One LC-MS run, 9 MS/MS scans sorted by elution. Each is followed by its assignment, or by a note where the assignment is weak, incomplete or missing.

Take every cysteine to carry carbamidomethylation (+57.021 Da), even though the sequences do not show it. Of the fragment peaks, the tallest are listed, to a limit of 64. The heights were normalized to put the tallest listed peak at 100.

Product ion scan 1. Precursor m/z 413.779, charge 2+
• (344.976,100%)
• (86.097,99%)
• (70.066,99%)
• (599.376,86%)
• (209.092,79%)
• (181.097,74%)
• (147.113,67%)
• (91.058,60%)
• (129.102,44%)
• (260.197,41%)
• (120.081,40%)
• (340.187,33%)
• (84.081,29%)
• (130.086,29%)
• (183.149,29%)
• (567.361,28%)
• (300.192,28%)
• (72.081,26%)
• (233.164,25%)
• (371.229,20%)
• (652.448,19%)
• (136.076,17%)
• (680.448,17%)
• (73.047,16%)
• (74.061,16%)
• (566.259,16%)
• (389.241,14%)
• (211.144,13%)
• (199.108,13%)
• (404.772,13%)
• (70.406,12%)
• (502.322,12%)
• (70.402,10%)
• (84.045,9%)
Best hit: no confident match

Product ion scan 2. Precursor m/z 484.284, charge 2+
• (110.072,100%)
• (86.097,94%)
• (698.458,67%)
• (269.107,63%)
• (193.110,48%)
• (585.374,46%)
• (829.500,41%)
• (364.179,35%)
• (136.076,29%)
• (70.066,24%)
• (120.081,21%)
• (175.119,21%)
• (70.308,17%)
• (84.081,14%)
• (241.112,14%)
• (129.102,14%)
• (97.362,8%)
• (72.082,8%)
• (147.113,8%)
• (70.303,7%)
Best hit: none found

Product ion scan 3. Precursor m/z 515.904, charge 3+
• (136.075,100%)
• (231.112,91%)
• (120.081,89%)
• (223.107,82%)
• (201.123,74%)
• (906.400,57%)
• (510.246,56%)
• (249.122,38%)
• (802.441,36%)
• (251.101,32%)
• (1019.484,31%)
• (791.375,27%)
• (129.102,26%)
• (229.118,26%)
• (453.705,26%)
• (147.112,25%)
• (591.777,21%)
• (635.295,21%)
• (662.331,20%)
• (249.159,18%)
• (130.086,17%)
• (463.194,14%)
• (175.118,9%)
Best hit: EFSYLDEEEKEK
Probability correct: 0.99
Formula: C68H100N14O27
Calculated monoisotopic mass: 1544.6882 Da
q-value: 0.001
Peaks accounted for: 120.081 -> imm(F) | 129.102 -> y1-H2O | 130.086 -> y1-NH3 | 136.075 -> imm(Y) | 147.112 -> y1 | 201.123 -> internal LD-CO | 223.107 -> internal SY-CO | 229.118 -> internal LD | 249.122 -> a2 | 251.101 -> internal SY | 453.705 -> y7++ | 510.246 -> y8++ | 591.777 -> y9++ | 635.295 -> y10++ | 662.331 -> y5 | 791.375 -> y6 | 906.400 -> y7 | 1019.484 -> y8

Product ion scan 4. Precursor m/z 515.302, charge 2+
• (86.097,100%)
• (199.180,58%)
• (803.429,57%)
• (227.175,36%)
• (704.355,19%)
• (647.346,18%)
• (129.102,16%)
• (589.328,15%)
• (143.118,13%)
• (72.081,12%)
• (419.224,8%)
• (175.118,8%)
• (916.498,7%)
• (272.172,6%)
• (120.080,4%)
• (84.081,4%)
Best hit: LLVDGLGNTK
Probability correct: 0.99
Formula: C45H80N12O15
Calculated monoisotopic mass: 1028.5866 Da
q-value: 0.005
Peaks accounted for: 72.081 -> imm(V) | 84.081 -> imm(K-NH3) | 86.097 -> imm(L/I) | 129.102 -> y1-H2O | 199.180 -> a2 | 227.175 -> b2 | 419.224 -> y4 | 589.328 -> y6 | 704.355 -> y7 | 803.429 -> y8 | 916.498 -> y9

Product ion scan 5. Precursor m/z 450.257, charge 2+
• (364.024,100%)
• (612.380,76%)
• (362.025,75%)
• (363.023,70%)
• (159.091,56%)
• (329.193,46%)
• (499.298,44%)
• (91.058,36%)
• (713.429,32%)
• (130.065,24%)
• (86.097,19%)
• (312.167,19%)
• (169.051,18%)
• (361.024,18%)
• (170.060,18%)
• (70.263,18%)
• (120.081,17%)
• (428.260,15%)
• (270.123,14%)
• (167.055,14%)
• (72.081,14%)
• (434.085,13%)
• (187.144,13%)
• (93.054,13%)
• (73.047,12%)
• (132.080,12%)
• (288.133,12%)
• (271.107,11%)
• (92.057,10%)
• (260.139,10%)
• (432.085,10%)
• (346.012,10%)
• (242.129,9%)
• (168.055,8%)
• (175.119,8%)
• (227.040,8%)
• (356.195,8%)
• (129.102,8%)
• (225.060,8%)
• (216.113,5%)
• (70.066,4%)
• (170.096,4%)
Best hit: WTLAVPGR
Probability correct: 0.99
Formula: C42H66N12O10
Calculated monoisotopic mass: 898.5025 Da
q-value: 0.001
Peaks accounted for: 70.066 -> imm(P) | 72.081 -> imm(V) | 86.097 -> imm(L/I) | 159.091 -> imm(W) | 175.119 -> y1 | 260.139 -> a2 | 270.123 -> b2-H2O | 288.133 -> b2 | 312.167 -> y3-NH3 | 329.193 -> y3 | 428.260 -> y4 | 499.298 -> y5 | 612.380 -> y6 | 713.429 -> y7

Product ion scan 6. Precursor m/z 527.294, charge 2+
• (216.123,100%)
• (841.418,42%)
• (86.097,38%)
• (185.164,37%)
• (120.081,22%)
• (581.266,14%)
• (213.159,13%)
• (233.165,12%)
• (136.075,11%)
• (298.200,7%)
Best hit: VLKAQSDHR
Probability correct: 0.60
Peaks accounted for: 86.097 -> imm(L/I) | 185.164 -> a2 | 213.159 -> b2 | 841.418 -> y7

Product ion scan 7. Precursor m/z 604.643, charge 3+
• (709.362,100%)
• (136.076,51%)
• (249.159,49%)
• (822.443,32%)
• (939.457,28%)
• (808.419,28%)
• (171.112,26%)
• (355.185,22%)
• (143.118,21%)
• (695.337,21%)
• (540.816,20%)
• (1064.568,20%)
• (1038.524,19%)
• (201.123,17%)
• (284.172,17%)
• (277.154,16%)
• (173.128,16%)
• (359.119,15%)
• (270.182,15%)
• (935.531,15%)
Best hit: IYGADDIELLPEAQHK
Probability correct: 0.90
Formula: C81H126N20O27
Calculated monoisotopic mass: 1810.9101 Da
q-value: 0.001
Peaks accounted for: 136.076 -> imm(Y) | 249.159 -> a2 | 277.154 -> b2 | 284.172 -> y2 | 355.185 -> y6++ | 359.119 -> internal GADD | 709.362 -> y6 | 822.443 -> y7 | 935.531 -> y8 | 1064.568 -> y9

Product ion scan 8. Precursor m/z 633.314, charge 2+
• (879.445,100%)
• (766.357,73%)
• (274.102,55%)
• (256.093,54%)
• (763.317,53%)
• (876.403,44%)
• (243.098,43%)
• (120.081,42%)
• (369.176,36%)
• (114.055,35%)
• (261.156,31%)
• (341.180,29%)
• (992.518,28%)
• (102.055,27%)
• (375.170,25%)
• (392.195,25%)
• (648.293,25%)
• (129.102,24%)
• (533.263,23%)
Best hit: DGTILCTLMNK
Probability correct: 0.99
Formula: C52H92N14O18S2
Calculated monoisotopic mass: 1264.6155 Da
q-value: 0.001
Peaks accounted for: 129.102 -> y1-H2O | 256.093 -> b3-H2O | 261.156 -> y2 | 274.102 -> b3 | 369.176 -> b4-H2O | 375.170 -> y3-NH3 | 392.195 -> y3 | 766.357 -> y6 | 879.445 -> y7 | 992.518 -> y8

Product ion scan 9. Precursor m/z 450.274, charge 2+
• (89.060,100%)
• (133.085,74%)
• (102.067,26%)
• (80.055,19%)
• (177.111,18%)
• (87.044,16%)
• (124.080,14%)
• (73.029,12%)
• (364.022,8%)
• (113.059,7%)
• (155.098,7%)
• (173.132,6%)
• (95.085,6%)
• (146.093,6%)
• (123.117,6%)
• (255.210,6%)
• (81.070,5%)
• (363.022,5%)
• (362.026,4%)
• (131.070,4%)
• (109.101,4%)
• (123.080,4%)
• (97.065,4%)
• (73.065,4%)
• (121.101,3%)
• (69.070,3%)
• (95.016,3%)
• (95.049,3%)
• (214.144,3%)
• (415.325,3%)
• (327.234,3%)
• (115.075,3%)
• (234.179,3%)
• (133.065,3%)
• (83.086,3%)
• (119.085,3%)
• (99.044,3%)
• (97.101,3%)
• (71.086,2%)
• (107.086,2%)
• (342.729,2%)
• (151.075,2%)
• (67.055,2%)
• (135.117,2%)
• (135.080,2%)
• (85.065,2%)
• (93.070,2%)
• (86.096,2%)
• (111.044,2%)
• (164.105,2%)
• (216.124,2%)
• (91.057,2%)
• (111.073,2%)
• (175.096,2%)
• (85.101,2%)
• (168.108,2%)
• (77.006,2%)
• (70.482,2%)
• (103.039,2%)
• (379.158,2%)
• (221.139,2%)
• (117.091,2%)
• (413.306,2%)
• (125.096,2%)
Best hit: KGPSVQKR
Probability correct: 0.35
Peaks accounted for: none

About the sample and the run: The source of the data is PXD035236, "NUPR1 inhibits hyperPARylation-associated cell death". Species of origin: Homo sapiens. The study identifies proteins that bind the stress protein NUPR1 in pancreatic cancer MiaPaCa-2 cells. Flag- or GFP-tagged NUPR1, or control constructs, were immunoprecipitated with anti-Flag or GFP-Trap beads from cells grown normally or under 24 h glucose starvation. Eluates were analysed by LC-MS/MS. Cleavage enzyme: trypsin. Run on Q Exactive Plus, fragmented with HCD.